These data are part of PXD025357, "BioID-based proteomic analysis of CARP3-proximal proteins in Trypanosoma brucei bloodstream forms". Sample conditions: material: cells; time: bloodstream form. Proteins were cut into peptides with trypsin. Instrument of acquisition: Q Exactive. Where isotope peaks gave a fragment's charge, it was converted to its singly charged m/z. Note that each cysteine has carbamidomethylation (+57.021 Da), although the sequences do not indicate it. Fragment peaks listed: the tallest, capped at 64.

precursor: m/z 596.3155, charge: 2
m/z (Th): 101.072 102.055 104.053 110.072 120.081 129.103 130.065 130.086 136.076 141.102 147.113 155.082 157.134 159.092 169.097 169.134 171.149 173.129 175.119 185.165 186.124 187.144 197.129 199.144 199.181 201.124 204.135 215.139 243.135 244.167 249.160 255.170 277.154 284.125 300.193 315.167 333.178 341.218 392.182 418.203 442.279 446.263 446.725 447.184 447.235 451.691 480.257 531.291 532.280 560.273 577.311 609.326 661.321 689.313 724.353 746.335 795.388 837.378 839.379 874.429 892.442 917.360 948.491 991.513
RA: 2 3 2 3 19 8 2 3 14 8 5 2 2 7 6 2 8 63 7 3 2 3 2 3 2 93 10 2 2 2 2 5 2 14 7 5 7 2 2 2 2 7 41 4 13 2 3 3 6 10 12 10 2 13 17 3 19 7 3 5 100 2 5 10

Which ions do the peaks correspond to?
  147.113 y1 +K
  204.135 y2 +G
  333.178 y3 +E
  446.263 y4 +L
  609.326 y5 +Y
  724.353 y6 +D
  795.388 y7 +A
  892.442 y8 +P
  446.725 y8²⁺
  991.513 y9 +V
  201.124 b2 +SL
  300.193 b3 +V
  129.103 y1-H2O
  130.086 y1-NH3
  186.124 y2-H2O
  315.167 y3-H2O
  874.429 y8-H2O
  173.129 a2
  141.102 int. PA-CO
  169.097 int. PA
  169.134 int. VP-CO
  197.129 int. VP
  215.139 int. LE-CO
  243.135 int. LE
  249.160 int. YL-CO
  277.154 int. YL
  284.125 int. PAD
  392.182 int. DYL
  560.273 int. PADYL
  689.313 int. PADYLE
  102.055 Imm-E
  136.076 Imm-Y

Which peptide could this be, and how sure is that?
SLVPADYLEGK - 99%

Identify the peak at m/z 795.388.
Peak at m/z 795.388, assigned y7: the last 7 residues (ADYLEGK), charge 1+.

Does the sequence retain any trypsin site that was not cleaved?
None were missed.

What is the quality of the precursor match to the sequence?
The theoretical m/z is 596.3164, which gives an error of -1.6 ppm.

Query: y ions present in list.
y1, y2, y3, y4, y5, y6, y7, y8 and y9.